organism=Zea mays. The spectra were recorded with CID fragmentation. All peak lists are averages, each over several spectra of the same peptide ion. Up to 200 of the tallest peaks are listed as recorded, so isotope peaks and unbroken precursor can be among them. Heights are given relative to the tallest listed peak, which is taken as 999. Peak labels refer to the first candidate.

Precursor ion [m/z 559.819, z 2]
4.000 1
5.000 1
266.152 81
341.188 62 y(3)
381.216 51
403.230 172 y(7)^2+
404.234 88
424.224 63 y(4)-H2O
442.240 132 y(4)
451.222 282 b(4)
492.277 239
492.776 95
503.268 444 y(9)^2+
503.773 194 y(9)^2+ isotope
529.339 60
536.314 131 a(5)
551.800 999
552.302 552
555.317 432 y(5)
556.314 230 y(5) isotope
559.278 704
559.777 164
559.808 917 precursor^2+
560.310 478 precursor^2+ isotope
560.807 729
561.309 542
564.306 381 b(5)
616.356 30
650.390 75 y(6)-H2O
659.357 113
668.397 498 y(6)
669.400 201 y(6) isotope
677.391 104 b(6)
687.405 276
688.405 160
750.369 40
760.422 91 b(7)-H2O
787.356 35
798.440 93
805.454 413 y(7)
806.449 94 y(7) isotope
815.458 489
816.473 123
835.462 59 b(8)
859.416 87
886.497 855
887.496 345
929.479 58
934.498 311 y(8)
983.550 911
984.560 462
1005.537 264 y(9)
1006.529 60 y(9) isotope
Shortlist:
#1 IAEHILTGHK [99%]
Modifications: none; Chemical formula: C50H83N15O14; Intensity explained: 42%; Bonds covered: 8 of 9; Order not shown by the fragments: H9-K10